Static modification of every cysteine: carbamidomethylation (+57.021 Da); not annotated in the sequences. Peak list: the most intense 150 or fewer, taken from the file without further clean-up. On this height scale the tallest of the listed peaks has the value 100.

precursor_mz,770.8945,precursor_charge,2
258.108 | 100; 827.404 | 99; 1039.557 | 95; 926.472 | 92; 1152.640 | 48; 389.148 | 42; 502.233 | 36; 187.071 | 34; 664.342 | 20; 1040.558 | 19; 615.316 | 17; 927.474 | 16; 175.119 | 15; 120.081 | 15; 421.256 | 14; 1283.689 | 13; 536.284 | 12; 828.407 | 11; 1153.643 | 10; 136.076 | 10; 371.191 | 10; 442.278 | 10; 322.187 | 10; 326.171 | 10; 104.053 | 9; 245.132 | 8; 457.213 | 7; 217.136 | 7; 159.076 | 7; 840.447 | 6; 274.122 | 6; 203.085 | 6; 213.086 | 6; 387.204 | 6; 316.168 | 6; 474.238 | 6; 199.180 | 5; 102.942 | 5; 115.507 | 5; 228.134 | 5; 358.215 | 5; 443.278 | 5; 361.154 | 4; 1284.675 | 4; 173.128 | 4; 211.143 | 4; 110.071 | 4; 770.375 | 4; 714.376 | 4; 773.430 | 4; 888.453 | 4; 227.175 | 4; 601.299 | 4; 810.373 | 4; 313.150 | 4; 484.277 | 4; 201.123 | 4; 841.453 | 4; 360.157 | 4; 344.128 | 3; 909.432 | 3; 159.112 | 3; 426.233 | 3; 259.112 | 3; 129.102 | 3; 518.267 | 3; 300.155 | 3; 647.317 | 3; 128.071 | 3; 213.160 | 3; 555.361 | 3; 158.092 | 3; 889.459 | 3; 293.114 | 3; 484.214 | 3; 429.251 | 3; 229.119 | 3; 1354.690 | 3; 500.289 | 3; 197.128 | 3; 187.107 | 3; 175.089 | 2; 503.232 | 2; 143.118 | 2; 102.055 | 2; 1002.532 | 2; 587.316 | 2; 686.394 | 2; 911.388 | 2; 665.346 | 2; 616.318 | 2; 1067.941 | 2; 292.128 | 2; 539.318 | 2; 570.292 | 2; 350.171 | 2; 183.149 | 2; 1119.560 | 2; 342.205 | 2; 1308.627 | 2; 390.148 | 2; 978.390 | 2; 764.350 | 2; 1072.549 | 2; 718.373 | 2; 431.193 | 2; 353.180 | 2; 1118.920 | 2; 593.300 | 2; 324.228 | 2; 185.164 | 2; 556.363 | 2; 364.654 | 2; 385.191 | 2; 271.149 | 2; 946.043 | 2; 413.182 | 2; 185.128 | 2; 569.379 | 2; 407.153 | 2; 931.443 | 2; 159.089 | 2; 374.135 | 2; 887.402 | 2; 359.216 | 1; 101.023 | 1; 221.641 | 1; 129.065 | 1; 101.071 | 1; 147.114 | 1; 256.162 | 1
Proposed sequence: DAAMLLVYQDVFR, 99%
Calculated mass: 1539.7755 Da; Intensity explained: 77%; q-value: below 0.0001; Observed mass: 1539.774 Da; Stretches of unproven order: D1-A2
Annotation: 101.07 Q immonium | 104.05 M immonium | 120.08 F immonium | 136.08 Y immonium | 158.09 y1-NH3 | 159.08 a2 | 175.09 int. AM-CO | 175.12 y1 | 185.16 int. LV-CO | 187.07 b2 | 199.18 int. LL-CO | 203.09 int. AM | 213.16 int. LV | 217.14 int. ML-CO | 227.18 int. LL | 245.13 int. ML | 258.11 b3 | 259.11 b3 iso1 | 274.12 int. AAM | 292.13 int. YQ | 316.17 int. AML | 322.19 y2 | 358.22 int. MLL | 359.22 int. MLL iso1 | 361.15 a4 | 387.20 int. AAML | 389.15 b4 | 390.15 b4 iso1 | 407.15 int. YQD | 421.26 y3 | 429.25 int. AMLL | 474.24 a5 | 502.23 b5 | 503.23 b5 iso1 | 518.27 y4-H2O | 536.28 y4 | 615.32 b6 | 616.32 b6 iso1 | 647.32 y5-NH3 | 664.34 y5 | 665.35 y5 iso1 | 810.37 y6-NH3 | 827.40 y6 | 828.41 y6 iso1 | 926.47 y7 | 927.47 y7 iso1 | 1039.56 y8 | 1040.56 y8 iso1 | 1152.64 y9 | 1153.64 y9 iso1 | 1283.69 y10

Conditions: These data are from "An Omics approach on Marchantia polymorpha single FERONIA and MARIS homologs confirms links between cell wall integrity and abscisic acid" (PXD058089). The biological source of the sample is Marchantia polymorpha. The sample: run type: fraction series; material: thallus with rhizoids; pooled conditions: Tak-1, Tak-2, Mpfer-1, Mpmri-1; extract: strong cation exchange fractionation; fraction: SCX fraction 8. Enzymatic digestion was performed using trypsin. Spectra from Q Exactive Plus, fragmentation method HCD.